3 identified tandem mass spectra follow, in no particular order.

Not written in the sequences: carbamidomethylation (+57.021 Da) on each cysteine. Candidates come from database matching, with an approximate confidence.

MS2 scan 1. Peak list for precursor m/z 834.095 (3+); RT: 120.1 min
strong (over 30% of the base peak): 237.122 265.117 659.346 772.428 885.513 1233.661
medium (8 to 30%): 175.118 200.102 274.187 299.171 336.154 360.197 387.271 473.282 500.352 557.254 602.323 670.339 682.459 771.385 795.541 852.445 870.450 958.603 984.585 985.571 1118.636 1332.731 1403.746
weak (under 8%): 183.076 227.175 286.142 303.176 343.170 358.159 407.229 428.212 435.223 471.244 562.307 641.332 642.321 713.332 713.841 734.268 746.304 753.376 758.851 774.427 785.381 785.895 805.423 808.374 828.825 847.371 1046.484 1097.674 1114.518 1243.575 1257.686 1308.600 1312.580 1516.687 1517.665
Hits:
  AQVEELTVDEECLVLLGEIGQR (high)
Theoretical neutral mass: 2499.2527 Da
Share of listed intensity explained: 53%
Fragment assignments:
175.118	y1
183.076	b2-NH3
200.102	b2
227.175	LL internal
299.171	b3
303.176	y2
343.170	y3-NH3
358.159	VEE internal
360.197	y3
428.212	b4
471.244	VEEL internal
473.282	y4
557.254	b5
602.323	y5
641.332	y6-H2O
642.321	y6-NH3
659.346	y6
670.339	b6
753.376	b7-H2O
771.385	b7
772.428	y7
852.445	b8-H2O
870.450	b8
885.513	y8
984.585	y9
1097.674	y10
1114.518	b10
1243.575	b11
1257.686	y11
1516.687	b13

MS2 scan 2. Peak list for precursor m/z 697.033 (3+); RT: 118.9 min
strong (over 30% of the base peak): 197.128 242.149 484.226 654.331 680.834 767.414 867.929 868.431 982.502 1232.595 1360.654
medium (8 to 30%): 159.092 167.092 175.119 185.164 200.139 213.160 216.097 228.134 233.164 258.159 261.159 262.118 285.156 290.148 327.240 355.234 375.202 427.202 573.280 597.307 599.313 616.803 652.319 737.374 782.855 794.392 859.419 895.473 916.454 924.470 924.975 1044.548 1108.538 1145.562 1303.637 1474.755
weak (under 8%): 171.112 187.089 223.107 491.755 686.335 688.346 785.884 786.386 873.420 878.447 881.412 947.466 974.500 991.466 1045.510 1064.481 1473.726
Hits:
  AAVLFNLGASYSQIGLGHDR (high)
Theoretical neutral mass: 2088.0752 Da
Share of listed intensity explained: 85%
Source protein: Vacuolar-sorting protein BRO1 (BRO1, F4HXZ1)
Protein's organism: Arabidopsis thaliana
Fragment assignments:
171.112	AV internal
175.119	y1
185.164	VL-CO internal
200.139	NL-CO internal
213.160	VL internal
216.097	SQ internal
228.134	NL internal
233.164	LF-CO internal
242.149	b3
261.159	LF internal
262.118	FN internal
285.156	NLG internal
290.148	y2
327.240	a4
355.234	b4
375.202	y7-H2O^2
427.202	y3
484.226	y4
491.755	y9^2
573.280	y10^2
597.307	y5
599.313	b6-NH3
616.803	y11^2
652.319	y12^2
654.331	y6
680.834	y13^2
737.374	y14^2
767.414	y7
785.884	y15-NH3^2
786.386	y15-NH3^2+i
794.392	y15^2
859.419	y16-NH3^2
867.929	y16^2
868.431	y16^2+i
878.447	y8-NH3
895.473	y8
924.470	y17^2
924.975	y17^2+i
982.502	y9
1145.562	y10
1232.595	y11
1303.637	y12
1360.654	y13
1473.726	y14
1474.755	b15-H2O

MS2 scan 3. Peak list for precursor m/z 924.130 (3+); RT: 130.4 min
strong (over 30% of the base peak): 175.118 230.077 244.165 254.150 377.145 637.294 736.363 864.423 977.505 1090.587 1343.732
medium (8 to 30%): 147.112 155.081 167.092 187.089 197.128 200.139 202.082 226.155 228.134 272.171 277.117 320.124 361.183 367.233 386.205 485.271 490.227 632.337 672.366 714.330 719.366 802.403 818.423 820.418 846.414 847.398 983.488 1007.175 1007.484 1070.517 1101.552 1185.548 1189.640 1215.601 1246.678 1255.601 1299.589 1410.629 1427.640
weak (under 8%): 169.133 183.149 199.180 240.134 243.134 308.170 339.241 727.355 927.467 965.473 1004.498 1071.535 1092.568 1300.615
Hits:
  KEQVFSTYSDNQPGVLIQVFEGER (high)
Theoretical neutral mass: 2769.3610 Da
Share of listed intensity explained: 72%
Source protein: Heat shock 70 kDa protein 2 (HSP70-2, P22954)
Protein's organism: Arabidopsis thaliana
Fragment assignments:
155.081	PG internal
175.118	y1
200.139	QV-CO internal
202.082	DN-CO internal
228.134	QV internal
230.077	DN internal
240.134	b2-H2O
254.150	PGV internal
277.117	FE internal
361.183	y3
367.233	PGVL internal
386.205	b3
485.271	b4
490.227	y4
632.337	b5
637.294	y5
672.366	y12^2
714.330	b12^2
719.366	b6
736.363	y6
802.403	b7-H2O
820.418	b7
846.414	y7-H2O
847.398	y7-NH3
864.423	y7
965.473	b8-H2O
977.505	y8
983.488	b8
1070.517	b9
1090.587	y9
1185.548	b10
1189.640	y10
1246.678	y11
1299.589	b11
1343.732	y12
1410.629	b12-NH3
1427.640	b12

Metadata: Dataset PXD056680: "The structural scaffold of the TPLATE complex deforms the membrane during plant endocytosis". Biological source: Arabidopsis thaliana. Peptides were produced with trypsin as the protease.